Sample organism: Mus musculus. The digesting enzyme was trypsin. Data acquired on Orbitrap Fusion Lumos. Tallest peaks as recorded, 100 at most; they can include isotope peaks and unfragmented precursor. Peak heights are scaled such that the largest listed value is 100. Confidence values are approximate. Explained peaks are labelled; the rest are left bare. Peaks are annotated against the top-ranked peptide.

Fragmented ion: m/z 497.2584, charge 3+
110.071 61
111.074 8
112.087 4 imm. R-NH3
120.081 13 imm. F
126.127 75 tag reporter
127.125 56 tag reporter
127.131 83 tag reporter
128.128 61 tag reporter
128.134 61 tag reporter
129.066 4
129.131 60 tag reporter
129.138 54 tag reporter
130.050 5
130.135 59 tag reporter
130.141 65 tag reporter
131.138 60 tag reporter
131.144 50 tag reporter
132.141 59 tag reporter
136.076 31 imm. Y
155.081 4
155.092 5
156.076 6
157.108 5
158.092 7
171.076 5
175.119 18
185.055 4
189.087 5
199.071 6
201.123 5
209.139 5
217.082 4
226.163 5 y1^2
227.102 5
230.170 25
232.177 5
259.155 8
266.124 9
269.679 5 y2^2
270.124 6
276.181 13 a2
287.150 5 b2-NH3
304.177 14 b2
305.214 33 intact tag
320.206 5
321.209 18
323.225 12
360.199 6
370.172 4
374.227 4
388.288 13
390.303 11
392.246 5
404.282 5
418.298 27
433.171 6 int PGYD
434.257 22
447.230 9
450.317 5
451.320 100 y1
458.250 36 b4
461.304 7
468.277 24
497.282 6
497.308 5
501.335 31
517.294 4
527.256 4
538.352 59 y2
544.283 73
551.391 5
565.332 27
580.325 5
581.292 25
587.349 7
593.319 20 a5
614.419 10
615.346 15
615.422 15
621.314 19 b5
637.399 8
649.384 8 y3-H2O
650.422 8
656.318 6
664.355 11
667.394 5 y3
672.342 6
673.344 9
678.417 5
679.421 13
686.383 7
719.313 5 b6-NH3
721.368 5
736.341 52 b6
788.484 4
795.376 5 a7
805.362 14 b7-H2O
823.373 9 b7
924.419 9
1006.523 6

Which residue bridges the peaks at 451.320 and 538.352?
The distance between the peaks is 87.032, which fits the residue mass of serine (S), 87.032.

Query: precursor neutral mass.
First m/z − 1.00728, then × 3: 1488.753 Da.

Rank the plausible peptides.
{"RFPGYDSESK[TMTpro]": "99%"}

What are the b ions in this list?
b2, b4, b5, b6 and b7.

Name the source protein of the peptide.
Large ribosomal subunit protein uL18 (Rpl5, P47962), residues 179 to 188.

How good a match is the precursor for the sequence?
Taking 497.2584 as the calculated m/z, the error equals 0.0 ppm.